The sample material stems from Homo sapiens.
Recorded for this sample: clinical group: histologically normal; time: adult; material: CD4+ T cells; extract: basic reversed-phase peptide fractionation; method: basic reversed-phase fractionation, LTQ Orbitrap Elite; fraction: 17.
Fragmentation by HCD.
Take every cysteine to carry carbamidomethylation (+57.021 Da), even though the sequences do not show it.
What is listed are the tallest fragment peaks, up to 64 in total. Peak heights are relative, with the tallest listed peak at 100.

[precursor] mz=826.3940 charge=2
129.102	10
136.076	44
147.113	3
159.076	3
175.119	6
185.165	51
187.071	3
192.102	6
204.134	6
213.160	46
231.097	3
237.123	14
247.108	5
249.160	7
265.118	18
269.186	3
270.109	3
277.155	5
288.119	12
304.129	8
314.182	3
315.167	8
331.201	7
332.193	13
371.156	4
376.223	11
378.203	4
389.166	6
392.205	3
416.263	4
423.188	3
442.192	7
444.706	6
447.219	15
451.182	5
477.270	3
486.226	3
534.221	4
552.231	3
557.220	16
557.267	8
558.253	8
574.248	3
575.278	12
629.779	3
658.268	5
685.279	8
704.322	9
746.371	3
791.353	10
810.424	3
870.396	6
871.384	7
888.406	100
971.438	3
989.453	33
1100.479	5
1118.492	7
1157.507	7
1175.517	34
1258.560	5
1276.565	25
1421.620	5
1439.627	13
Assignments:
y1: 147.113
y2: 204.134
y3: 332.193
y4: 447.219
y5: 575.278
y6: 704.322
y7: 791.353
y8: 888.406
y8++: 444.706
y9: 989.453
y10: 1118.492
y11: 1175.517
y12: 1276.565
y13: 1439.627
b2: 213.160
b3: 376.223
b4: 477.270
y1-H2O: 129.102
y3-H2O: 314.182
y3-NH3: 315.167
y5-H2O: 557.267
y5-NH3: 558.253
y8-H2O: 870.396
y8-NH3: 871.384
y9-H2O: 971.438
y9-H2O++: 486.226
y10-H2O: 1100.479
y11-H2O: 1157.507
y12-H2O: 1258.560
y12-H2O++: 629.779
y13-H2O: 1421.620
b7-H2O: 746.371
a2: 185.165
TG internal: 159.076
GE internal: 187.071
ET internal: 231.097
YT-CO internal: 237.123
YT-H2O internal: 247.108
LY-CO internal: 249.160
YT internal: 265.118
TGE-H2O internal: 270.109
LY internal: 277.155
TGE internal: 288.119
LYT internal: 378.203
TGET internal: 389.166
PSEQ internal: 442.192
YTGE internal: 451.182
PSEQD internal: 557.220
PSEQDQ internal: 685.279
Imm-Y: 136.076
Assignment: VLYTGETPSEQDQGK, probability 0.99
PTMs: none; Molecular formula: C70H110N18O28; Theoretical neutral mass: 1650.7737 Da; Precursor mass error: -0.1 ppm; From protein: Large ribosomal subunit protein bL32m (MRPL32, Q9BYC8)